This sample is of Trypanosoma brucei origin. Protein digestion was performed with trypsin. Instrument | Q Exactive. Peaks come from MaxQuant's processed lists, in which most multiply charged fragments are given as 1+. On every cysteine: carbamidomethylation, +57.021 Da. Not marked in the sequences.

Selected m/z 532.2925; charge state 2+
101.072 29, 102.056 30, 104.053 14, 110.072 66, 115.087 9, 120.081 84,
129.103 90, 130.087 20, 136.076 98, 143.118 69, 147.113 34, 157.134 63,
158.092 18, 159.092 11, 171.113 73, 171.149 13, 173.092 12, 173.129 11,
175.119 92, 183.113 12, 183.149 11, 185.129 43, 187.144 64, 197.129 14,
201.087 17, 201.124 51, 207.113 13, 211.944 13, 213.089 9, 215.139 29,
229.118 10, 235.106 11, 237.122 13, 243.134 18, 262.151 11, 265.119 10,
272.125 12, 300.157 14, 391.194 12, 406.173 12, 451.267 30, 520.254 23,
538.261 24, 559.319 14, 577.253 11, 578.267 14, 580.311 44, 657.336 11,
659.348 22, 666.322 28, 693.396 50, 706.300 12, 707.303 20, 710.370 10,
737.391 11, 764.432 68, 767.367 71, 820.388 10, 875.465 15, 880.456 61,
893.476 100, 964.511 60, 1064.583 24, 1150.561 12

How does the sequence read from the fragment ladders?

The 2+ precursor at m/z 532.2925 corresponds to a neutral mass of 1062.570 Da.

Here is the y series, read from the C-terminus and starting from water plus a proton (19.018):
y1 175.119: +156.101 = R
y3 451.267: +276.148 = a gap that may be L/I + Y (this step gives no order)
y4 580.311: +129.044 = E
y5 693.396: +113.085 = L/I
y6 764.432: +71.036 = A
y7 893.476: +129.044 = E
y8 964.511: +71.035 = A
The last y ion falls 99.07 short of MH+, which corresponds to V

Starting from a proton (1.007), the b series reads from the N-terminus:
b2 171.113: +170.106 = a gap that may be A + V, or G + L/I (this step gives no order)
b3 300.157: +129.044 = E

Reading, N- to C-terminus: VAEALE<gap 276.148>R (unresolved stretches are given as masses). Each L may be isoleucine.

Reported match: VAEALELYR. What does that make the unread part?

276.148: LY, 276.147 by calculation
Calculated mass 1062.571 Da; observed 1062.570 Da.

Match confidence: almost certain
What each peak is: y7 893.476, Y immonium 136.076, y1 175.119, b2 171.113, a2 143.118, y6 764.432, y8 964.511, y5 693.396, y4 580.311, E immonium 102.056, y3 451.267, y1-NH3 158.092, y7-H2O 875.465, b3 300.157, internal-AEA 272.125